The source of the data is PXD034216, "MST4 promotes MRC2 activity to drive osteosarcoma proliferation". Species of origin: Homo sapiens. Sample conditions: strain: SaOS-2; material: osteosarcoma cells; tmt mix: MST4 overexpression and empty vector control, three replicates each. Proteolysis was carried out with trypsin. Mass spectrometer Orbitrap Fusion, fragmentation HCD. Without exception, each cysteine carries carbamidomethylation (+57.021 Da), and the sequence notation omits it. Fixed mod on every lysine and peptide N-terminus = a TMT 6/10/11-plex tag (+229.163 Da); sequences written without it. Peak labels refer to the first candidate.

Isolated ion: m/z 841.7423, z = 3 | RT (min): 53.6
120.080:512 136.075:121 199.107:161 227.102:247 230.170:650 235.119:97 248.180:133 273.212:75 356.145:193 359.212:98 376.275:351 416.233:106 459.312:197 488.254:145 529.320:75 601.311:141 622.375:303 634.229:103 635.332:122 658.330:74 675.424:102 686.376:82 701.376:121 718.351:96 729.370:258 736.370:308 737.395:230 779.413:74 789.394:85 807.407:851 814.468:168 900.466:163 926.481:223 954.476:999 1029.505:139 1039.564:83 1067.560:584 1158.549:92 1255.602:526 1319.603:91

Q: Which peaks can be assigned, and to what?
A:
  376.275 y1
  686.376 y3
  1319.603 y8
  359.212 b1
  488.254 b2
  736.370 b4
  807.407 b5
  954.476 b6
  1067.560 b7
  459.312 y2-CH4SO
  622.375 y3-CH4SO
  900.466 y5-CH4SO
  1029.505 y6-CH4SO
  1158.549 y7-CH4SO
  1255.602 y8-CH4SO
  789.394 b5-H2O
  779.413 a5
  926.481 a6
  1039.564 a7
  199.107 internal PE-CO
  227.102 internal PE
  235.119 internal HP
  356.145 internal PEE
  120.080 immonium F
  136.075 immonium Y
  230.170 cleaved tag

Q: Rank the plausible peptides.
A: EEFTAFLHPEEYDYM[Oxidation]K
Confidence: very strong, 99%